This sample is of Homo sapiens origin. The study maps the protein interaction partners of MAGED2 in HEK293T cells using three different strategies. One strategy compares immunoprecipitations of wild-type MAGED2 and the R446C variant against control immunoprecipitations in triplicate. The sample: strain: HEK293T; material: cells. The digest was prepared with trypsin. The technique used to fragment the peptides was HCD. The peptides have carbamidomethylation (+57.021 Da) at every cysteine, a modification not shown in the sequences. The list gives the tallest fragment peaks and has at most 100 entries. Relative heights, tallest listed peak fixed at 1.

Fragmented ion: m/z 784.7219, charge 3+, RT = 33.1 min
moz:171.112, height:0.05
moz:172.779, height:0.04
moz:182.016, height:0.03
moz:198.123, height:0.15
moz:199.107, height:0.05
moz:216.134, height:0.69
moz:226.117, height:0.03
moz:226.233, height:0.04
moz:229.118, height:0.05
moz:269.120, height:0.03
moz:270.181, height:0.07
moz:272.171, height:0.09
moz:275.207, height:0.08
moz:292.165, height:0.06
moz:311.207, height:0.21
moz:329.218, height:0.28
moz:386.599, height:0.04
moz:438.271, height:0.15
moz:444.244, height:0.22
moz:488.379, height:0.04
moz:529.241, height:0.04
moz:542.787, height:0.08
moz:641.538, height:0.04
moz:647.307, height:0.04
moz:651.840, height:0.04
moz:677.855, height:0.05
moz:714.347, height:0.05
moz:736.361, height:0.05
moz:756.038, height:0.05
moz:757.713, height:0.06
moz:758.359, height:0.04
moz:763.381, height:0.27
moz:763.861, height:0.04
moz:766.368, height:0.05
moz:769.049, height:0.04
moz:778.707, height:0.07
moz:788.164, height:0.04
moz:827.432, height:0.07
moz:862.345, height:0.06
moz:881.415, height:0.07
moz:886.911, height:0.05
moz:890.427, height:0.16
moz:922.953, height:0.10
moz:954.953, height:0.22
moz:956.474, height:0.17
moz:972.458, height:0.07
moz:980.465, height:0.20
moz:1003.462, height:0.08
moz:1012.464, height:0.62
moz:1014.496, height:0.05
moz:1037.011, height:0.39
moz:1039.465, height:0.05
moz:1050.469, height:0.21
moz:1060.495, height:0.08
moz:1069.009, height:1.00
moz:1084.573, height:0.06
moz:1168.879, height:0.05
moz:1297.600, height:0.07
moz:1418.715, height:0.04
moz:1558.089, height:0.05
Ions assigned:
198.123  b2-H2O
199.107  b2-NH3
216.134  b2
229.118  int LD
275.207  y2
292.165  int YK
311.207  b3-H2O
329.218  b3
438.271  y3
444.244  b4
542.787  y8²⁺
651.840  y10²⁺
714.347  y5
763.381  p-CH4SO³⁺
766.368  y12²⁺
778.707  p-H2O³⁺
827.432  y6
890.427  y14²⁺
922.953  y15-CH4SO²⁺
954.953  y15²⁺
956.474  y7
980.465  y16-CH4SO²⁺
1003.462  y16-H2O²⁺
1012.464  y16²⁺
1037.011  y17-CH4SO²⁺
1039.465  b17²⁺
1050.469  b9
1060.495  y17-NH3²⁺
1069.009  y17²⁺
1084.573  y8
Peptide call: SKLDEFTNDFAKELM[+15.9949]EYKK
Confidence in the match: near certain
Runners-up: -
PTMs: oxidation on M15; Formula: C105H162N24O35S; Calculated monoisotopic mass: 2351.1355 Da; Precursor error: +3.5 ppm; From protein: E3 ubiquitin-protein ligase RBBP6 (RBBP6, Q7Z6E9); Residues: 656-674; Precursor neutral mass: 2351.144 Da; Residues the ladder does not order: S1-K2, F6-T7, N8-D9, F10-A11, M15-E16